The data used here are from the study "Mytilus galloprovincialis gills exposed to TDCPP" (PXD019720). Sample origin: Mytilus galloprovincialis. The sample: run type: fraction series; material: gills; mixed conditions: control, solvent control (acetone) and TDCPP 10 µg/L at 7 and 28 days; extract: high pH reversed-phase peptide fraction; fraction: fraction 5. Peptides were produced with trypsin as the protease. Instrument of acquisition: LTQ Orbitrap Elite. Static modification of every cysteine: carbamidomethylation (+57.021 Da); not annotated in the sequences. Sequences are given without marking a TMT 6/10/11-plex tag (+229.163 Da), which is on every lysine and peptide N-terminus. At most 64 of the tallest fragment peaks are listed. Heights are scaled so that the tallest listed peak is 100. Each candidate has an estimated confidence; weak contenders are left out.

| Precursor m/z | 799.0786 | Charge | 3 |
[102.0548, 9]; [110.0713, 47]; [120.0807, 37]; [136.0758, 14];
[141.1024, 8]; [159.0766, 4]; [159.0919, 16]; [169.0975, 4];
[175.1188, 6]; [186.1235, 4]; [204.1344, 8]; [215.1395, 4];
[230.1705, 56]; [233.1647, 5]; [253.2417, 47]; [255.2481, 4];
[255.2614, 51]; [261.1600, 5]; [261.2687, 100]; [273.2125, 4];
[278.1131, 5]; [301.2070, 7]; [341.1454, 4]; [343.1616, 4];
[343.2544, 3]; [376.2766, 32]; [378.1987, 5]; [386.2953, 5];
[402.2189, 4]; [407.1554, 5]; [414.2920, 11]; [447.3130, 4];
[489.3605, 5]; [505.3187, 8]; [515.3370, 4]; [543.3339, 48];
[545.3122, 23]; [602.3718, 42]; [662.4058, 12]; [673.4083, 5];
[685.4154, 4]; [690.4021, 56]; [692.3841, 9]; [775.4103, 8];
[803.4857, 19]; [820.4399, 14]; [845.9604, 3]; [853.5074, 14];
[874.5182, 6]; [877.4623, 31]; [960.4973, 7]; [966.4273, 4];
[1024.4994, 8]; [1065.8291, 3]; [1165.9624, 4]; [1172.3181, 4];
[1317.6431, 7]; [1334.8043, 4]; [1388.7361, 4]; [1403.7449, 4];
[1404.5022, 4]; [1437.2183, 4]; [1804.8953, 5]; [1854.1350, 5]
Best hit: SLDFQGM[Oxidation]LEDLNNAPEK
Conf.: high
Alternatives: -
Mods: oxidation on M7
Molecular formula: C98[13C]8H169N23[15N]2O35S
Matched intensity: 32%
Measured neutral mass: 2394.214 Da
Peak identities: 230.17: tag ion | 602.37: y3 | 120.08: immonium F | 376.28: y1 | 877.46: b6 | 545.31: b3 | 820.44: b5 | 692.38: b4 | 102.05: immonium E | 1024.50: b7 | 505.32: y2 | 960.50: b7-CH4SO | 673.41: y4 | 343.16: int. DLN